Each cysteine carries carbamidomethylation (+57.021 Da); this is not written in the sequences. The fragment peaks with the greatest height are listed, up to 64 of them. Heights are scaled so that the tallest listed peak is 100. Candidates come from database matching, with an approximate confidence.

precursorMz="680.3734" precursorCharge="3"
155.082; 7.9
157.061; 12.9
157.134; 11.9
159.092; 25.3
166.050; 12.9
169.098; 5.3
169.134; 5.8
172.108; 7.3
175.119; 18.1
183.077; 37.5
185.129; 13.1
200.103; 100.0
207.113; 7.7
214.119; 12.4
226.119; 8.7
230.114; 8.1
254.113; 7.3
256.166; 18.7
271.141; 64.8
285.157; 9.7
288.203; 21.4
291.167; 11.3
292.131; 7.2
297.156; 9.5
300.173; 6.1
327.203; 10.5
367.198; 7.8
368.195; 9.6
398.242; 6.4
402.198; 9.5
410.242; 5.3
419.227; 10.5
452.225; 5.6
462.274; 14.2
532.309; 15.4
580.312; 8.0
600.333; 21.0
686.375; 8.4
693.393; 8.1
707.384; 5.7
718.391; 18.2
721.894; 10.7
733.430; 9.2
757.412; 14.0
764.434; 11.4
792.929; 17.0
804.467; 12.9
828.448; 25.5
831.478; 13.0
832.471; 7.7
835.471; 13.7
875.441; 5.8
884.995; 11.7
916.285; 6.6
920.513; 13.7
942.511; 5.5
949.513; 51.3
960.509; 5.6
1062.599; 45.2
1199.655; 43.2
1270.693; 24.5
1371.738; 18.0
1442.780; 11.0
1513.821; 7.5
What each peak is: 175.119 is y1 +R | 288.203 is y2 +L | 580.312 is y4 +YE | 693.393 is y5 +L | 764.434 is y6 +A | 835.471 is y7 +A | 949.513 is y8 +N | 1062.599 is y9 +L | 1199.655 is y10 +H | 600.333 is y10++ | 1270.693 is y11 +A | 1371.738 is y12 +T | 686.375 is y12++ | 1442.780 is y13 +A | 721.894 is y13++ | 1513.821 is y14 +A | 757.412 is y14++ | 792.929 is y15++ +A | 828.448 is y16++ +A | 884.995 is y17++ +L | 920.513 is y18++ +A | 200.103 is b2 +AQ | 271.141 is b3 +A | 183.077 is b2-NH3 | 254.113 is b3-NH3 | 367.198 is b4-NH3 | 172.108 is a2 | 157.134 is internal AL-CO | 185.129 is internal AL | 214.119 is internal AAA | 256.166 is internal ALA | 285.157 is internal AAAA | 327.203 is internal ALAA | 419.227 is internal AALY
Top hit: AQALAAAATAHLNAALYELR 0.99
Mods: none
Theoretical neutral mass: 2038.0960 Da
Mass error: +1.2 ppm
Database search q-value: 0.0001
Neutral mass: 2038.098 Da
Residues the ladder does not order: A1-Q2, Y17-E18

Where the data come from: Sample source (organism): Bombyx mori. The sample: material: whole animal; time: egg, freshly laid (white); stage: egg. Proteolytic enzyme: trypsin. MS instrument: Orbitrap Exploris 480 | fragmentation: HCD.